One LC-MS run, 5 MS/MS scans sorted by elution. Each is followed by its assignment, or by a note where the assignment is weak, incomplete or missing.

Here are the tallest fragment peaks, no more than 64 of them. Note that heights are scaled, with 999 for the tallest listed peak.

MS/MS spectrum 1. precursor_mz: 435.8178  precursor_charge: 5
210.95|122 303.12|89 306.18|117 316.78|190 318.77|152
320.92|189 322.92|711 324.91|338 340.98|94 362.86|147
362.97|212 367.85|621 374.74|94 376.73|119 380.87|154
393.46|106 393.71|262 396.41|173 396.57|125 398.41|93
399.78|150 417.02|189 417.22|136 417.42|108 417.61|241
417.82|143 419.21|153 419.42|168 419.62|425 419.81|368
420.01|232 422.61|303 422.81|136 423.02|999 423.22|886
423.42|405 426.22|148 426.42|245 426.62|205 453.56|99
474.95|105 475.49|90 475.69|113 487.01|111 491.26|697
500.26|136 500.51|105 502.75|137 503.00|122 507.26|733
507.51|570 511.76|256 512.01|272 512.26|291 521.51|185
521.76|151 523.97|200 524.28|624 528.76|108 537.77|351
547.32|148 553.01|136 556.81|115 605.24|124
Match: M(+15.99)RDGEVIKESKQEHKDVM (confidence 60%)
Peak annotations:
210.95|122(unknown) 303.12|89(b5^2) 306.18|117(unknown) 316.78|190(unknown) 318.77|152(unknown)
320.92|189(unknown) 322.92|711(unknown) 324.91|338(unknown) 340.98|94(unknown) 362.86|147(unknown)
362.97|212(unknown) 367.85|621(y9^3) 374.74|94(unknown) 376.73|119(unknown) 380.87|154(unknown)
393.46|106(unknown) 393.71|262(unknown) 396.41|173(unknown) 396.57|125(unknown) 398.41|93(unknown)
399.78|150(unknown) 417.02|189(unknown) 417.22|136(unknown) 417.42|108(unknown) 417.61|241(unknown)
417.82|143(unknown) 419.21|153(unknown) 419.42|168(unknown) 419.62|425(unknown) 419.81|368(unknown)
420.01|232(unknown) 422.61|303(unknown) 422.81|136(unknown) 423.02|999(precursor-64^5) 423.22|886(precursor-64^5 isotope)
423.42|405(precursor-64^5 2nd isotope) 426.22|148(unknown) 426.42|245(unknown) 426.62|205(unknown) 453.56|99(y11^3)
474.95|105(unknown) 475.49|90(unknown) 475.69|113(unknown) 487.01|111(unknown) 491.26|697(y12^3)
500.26|136(unknown) 500.51|105(unknown) 502.75|137(unknown) 503.00|122(unknown) 507.26|733(unknown)
507.51|570(unknown) 511.76|256(unknown) 512.01|272(unknown) 512.26|291(unknown) 521.51|185(unknown)
521.76|151(unknown) 523.97|200(unknown) 524.28|624(y13^3) 528.76|108(b9-18^2) 537.77|351(b9^2)
547.32|148(unknown) 553.01|136(unknown) 556.81|115(unknown) 605.24|124(b5)

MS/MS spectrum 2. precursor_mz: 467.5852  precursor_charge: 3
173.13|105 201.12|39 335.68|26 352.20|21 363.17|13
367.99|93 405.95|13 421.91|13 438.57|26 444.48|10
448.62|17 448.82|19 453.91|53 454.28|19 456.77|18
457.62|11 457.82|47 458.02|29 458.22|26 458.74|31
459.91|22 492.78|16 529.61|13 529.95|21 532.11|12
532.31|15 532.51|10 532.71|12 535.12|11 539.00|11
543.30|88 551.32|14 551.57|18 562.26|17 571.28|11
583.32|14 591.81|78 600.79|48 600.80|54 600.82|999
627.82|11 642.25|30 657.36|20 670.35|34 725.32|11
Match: SLDTKSVSEGHLK (confidence 99%)
Mods: none; Calculated monoisotopic mass: 1399.7307 Da; Mass error: +2.2 ppm; Order not fixed by the main ion series: K5-V7, G10-H11
Peak annotations:
173.13|105(a2) 201.12|39(b2) 335.68|26(y6^2) 352.20|21(unknown) 363.17|13(unknown)
367.99|93(unknown) 405.95|13(unknown) 421.91|13(unknown) 438.57|26(y12^3) 444.48|10(unknown)
448.62|17(unknown) 448.82|19(unknown) 453.91|53(unknown) 454.28|19(y4) 456.77|18(unknown)
457.62|11(unknown) 457.82|47(unknown) 458.02|29(unknown) 458.22|26(unknown) 458.74|31(unknown)
459.91|22(unknown) 492.78|16(y9^2) 529.61|13(unknown) 529.95|21(unknown) 532.11|12(unknown)
532.31|15(unknown) 532.51|10(unknown) 532.71|12(unknown) 535.12|11(unknown) 539.00|11(unknown)
543.30|88(y10^2) 551.32|14(unknown) 551.57|18(unknown) 562.26|17(unknown) 571.28|11(b11^2)
583.32|14(y5) 591.81|78(y11-18^2) 600.79|48(unknown) 600.80|54(unknown) 600.82|999(y11^2)
627.82|11(b12^2) 642.25|30(unknown) 657.36|20(y12^2) 670.35|34(y6) 725.32|11(unknown)

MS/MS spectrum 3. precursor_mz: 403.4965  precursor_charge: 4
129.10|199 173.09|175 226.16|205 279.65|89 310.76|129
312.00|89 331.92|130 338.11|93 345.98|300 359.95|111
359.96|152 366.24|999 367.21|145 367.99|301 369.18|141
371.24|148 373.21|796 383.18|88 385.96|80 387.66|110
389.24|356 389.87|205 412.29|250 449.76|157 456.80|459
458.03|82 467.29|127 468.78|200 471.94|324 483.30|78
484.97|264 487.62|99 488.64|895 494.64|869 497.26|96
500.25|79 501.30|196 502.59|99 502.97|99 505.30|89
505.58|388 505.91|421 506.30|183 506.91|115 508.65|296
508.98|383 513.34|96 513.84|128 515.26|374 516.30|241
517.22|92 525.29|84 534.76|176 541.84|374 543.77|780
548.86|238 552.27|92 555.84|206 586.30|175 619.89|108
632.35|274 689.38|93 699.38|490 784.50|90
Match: SARAEAIKALVKPKE (confidence 99%)
Mods: none; Calculated monoisotopic mass: 1609.9515 Da; Mass error: +3.3 ppm; Order not fixed by the main ion series: R3-E5, P13-K14
Peak annotations:
129.10|199(unknown) 173.09|175(unknown) 226.16|205(int(KP)) 279.65|89(unknown) 310.76|129(unknown)
312.00|89(unknown) 331.92|130(unknown) 338.11|93(unknown) 345.98|300(unknown) 359.95|111(unknown)
359.96|152(unknown) 366.24|999(y10^3) 367.21|145(unknown) 367.99|301(unknown) 369.18|141(unknown)
371.24|148(unknown) 373.21|796(y3) 383.18|88(unknown) 385.96|80(unknown) 387.66|110(unknown)
389.24|356(unknown) 389.87|205(unknown) 412.29|250(int(KALV)) 449.76|157(b9^2) 456.80|459(y8^2)
458.03|82(unknown) 467.29|127(unknown) 468.78|200(unknown) 471.94|324(unknown) 483.30|78(unknown)
484.97|264(y13^3) 487.62|99(unknown) 488.64|895(b14^3) 494.64|869(unknown) 497.26|96(unknown)
500.25|79(unknown) 501.30|196(y4) 502.59|99(unknown) 502.97|99(unknown) 505.30|89(unknown)
505.58|388(unknown) 505.91|421(unknown) 506.30|183(b10^2) 506.91|115(unknown) 508.65|296(y14^3)
508.98|383(y14^3 isotope) 513.34|96(y9^2) 513.84|128(unknown) 515.26|374(b5) 516.30|241(unknown)
517.22|92(unknown) 525.29|84(unknown) 534.76|176(unknown) 541.84|374(unknown) 543.77|780(unknown)
548.86|238(y10^2) 552.27|92(unknown) 555.84|206(b11^2) 586.30|175(b6) 619.89|108(b12^2)
632.35|274(unknown) 689.38|93(unknown) 699.38|490(b7) 784.50|90(y7)

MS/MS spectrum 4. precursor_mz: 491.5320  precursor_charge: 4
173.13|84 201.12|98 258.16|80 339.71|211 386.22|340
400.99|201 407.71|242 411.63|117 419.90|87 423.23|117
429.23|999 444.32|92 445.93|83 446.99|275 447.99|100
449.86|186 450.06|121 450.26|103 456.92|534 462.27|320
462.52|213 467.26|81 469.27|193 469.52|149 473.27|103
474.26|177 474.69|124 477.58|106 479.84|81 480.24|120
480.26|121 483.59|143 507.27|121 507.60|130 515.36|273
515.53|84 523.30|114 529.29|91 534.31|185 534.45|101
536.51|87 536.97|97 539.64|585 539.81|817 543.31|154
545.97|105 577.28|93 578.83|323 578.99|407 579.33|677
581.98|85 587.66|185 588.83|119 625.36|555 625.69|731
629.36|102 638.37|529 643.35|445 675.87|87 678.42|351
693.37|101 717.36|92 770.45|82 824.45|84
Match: RTKKNKEEAAEYAKLLA (confidence 99%)
Mods: none; Calculated monoisotopic mass: 1962.0898 Da; Mass error: +4.6 ppm; Order not fixed by the main ion series: R1-T2, K3-A9
Peak annotations:
173.13|84(unknown) 201.12|98(unknown) 258.16|80(b2) 339.71|211(y6^2) 386.22|340(b10^3)
400.99|201(unknown) 407.71|242(unknown) 411.63|117(unknown) 419.90|87(unknown) 423.23|117(unknown)
429.23|999(b11^3) 444.32|92(y4) 445.93|83(unknown) 446.99|275(unknown) 447.99|100(unknown)
449.86|186(unknown) 450.06|121(unknown) 450.26|103(unknown) 456.92|534(unknown) 462.27|320(unknown)
462.52|213(unknown) 467.26|81(unknown) 469.27|193(unknown) 469.52|149(unknown) 473.27|103(unknown)
474.26|177(unknown) 474.69|124(unknown) 477.58|106(unknown) 479.84|81(unknown) 480.24|120(unknown)
480.26|121(unknown) 483.59|143(b12^3) 507.27|121(b13^3) 507.60|130(b13^3 isotope) 515.36|273(y5)
515.53|84(unknown) 523.30|114(unknown) 529.29|91(unknown) 534.31|185(unknown) 534.45|101(unknown)
536.51|87(unknown) 536.97|97(unknown) 539.64|585(unknown) 539.81|817(unknown) 543.31|154(b9^2)
545.97|105(unknown) 577.28|93(unknown) 578.83|323(b10^2) 578.99|407(unknown) 579.33|677(unknown)
581.98|85(unknown) 587.66|185(b15^3) 588.83|119(unknown) 625.36|555(b16^3) 625.69|731(b16^3 isotope)
629.36|102(unknown) 638.37|529(unknown) 643.35|445(b11^2) 675.87|87(unknown) 678.42|351(y6)
693.37|101(unknown) 717.36|92(unknown) 770.45|82(unknown) 824.45|84(b14^2)

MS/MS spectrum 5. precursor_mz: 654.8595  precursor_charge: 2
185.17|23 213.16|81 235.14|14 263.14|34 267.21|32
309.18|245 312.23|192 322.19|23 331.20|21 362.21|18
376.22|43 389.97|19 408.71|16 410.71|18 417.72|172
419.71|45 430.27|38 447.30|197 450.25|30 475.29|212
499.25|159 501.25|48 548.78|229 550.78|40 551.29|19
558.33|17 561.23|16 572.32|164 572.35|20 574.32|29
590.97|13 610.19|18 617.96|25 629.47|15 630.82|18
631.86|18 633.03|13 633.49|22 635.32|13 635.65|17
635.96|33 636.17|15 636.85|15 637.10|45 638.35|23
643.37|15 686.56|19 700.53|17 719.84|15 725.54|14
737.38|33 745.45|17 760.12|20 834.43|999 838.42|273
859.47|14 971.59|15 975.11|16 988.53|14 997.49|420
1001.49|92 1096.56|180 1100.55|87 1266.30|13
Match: LVVYPWTQRF (confidence 90%)
Mods: none; Calculated monoisotopic mass: 1307.7026 Da; Mass error: +1.4 ppm; Order not fixed by the main ion series: L1-V2
Peak annotations:
185.17|23(a2) 213.16|81(b2) 235.14|14(int(VY-28)) 263.14|34(int(VY)) 267.21|32(unknown)
309.18|245(unknown) 312.23|192(b3) 322.19|23(y2) 331.20|21(unknown) 362.21|18(int(VVY))
376.22|43(unknown) 389.97|19(unknown) 408.71|16(y6-18^2) 410.71|18(unknown) 417.72|172(y6^2)
419.71|45(unknown) 430.27|38(unknown) 447.30|197(a4) 450.25|30(y3) 475.29|212(b4)
499.25|159(y7^2) 501.25|48(unknown) 548.78|229(y8^2) 550.78|40(unknown) 551.29|19(y4)
558.33|17(unknown) 561.23|16(unknown) 572.32|164(b9^2) 572.35|20(b5) 574.32|29(unknown)
590.97|13(unknown) 610.19|18(unknown) 617.96|25(unknown) 629.47|15(unknown) 630.82|18(unknown)
631.86|18(unknown) 633.03|13(unknown) 633.49|22(unknown) 635.32|13(unknown) 635.65|17(unknown)
635.96|33(unknown) 636.17|15(unknown) 636.85|15(unknown) 637.10|45(unknown) 638.35|23(unknown)
643.37|15(unknown) 686.56|19(unknown) 700.53|17(unknown) 719.84|15(unknown) 725.54|14(unknown)
737.38|33(y5) 745.45|17(unknown) 760.12|20(unknown) 834.43|999(y6) 838.42|273(unknown)
859.47|14(b7) 971.59|15(unknown) 975.11|16(unknown) 988.53|14(unknown) 997.49|420(y7)
1001.49|92(unknown) 1096.56|180(y8) 1100.55|87(unknown) 1266.30|13(unknown)

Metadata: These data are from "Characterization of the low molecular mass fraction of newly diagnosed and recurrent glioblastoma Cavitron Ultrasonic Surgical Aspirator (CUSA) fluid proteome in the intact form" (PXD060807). The sample under study is from Homo sapiens. Pilot peptidomic study of the low molecular mass (<10 kDa) fraction of ultrasonic surgical aspirator (CUSA) fluid from newly diagnosed and recurrent glioblastoma. Fluid was pooled by tumor state and collection zone: tumor core, the 5-ALA fluorescent periphery and the non-fluorescent periphery. Each of the six pools was analysed intact by LC-MS in technical triplicate. The sample: material: CUSA fluid from tumor core; clinical group: recurrent glioblastoma; extract: <10 kDa filtrate, intact peptides (FASP); pooling: pooled across patients. The workflow contained no protease digestion step. The spectra were recorded on LTQ Orbitrap Elite.